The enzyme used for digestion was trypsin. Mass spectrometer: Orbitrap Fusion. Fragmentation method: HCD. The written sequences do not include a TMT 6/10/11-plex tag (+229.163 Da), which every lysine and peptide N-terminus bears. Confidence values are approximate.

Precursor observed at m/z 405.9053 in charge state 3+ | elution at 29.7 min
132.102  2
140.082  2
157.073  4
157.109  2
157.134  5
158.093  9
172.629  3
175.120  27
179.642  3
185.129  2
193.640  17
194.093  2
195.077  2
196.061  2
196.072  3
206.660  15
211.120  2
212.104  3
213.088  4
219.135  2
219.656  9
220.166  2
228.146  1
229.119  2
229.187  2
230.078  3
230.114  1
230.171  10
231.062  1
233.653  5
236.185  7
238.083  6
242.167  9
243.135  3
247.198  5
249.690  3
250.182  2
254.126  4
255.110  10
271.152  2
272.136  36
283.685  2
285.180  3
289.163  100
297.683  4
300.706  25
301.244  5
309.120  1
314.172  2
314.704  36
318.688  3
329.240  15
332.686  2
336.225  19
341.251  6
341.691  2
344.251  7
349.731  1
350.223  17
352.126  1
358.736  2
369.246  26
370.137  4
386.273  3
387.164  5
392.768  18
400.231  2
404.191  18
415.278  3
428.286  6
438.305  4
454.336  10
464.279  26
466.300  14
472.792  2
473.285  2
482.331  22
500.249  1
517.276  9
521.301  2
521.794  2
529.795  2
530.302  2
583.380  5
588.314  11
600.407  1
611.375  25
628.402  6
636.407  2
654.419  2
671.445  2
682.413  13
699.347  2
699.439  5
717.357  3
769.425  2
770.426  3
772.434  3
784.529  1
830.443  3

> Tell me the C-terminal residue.
Arginine [R].

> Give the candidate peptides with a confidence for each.
RLEAIDNR
Estimated confidence: 0.99

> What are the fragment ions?
157.109 [y1-H2O], 157.134 [AI-CO internal], 158.093 [y1-NH3], 175.120 [y1], 185.129 [AI internal], 193.640 [b1++], 229.119 [ID internal], 230.078 [DN internal], 230.171 [tag ion], 243.135 [LE internal], 250.182 [b2++], 271.152 [y2-H2O], 272.136 [y2-NH3], 289.163 [y2], 314.172 [LEA internal], 314.704 [b3++], 350.223 [b4++], 386.273 [b1], 387.164 [y3-NH3], 400.231 [parent-NH3+++], 404.191 [y3], 464.279 [b6++], 482.331 [b2-NH3], 500.249 [y4-NH3], 517.276 [y4], 521.301 [b7++], 588.314 [y5], 600.407 [a3], 611.375 [b3-NH3], 628.402 [b3], 671.445 [a4], 682.413 [b4-NH3], 699.347 [y6-H2O], 699.439 [b4], 717.357 [y6], 830.443 [y7]

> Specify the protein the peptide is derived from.
Spectrin beta chain (beta-Spec, Q00963), residues 820 to 827.

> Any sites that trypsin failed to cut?
n = 1; after R1.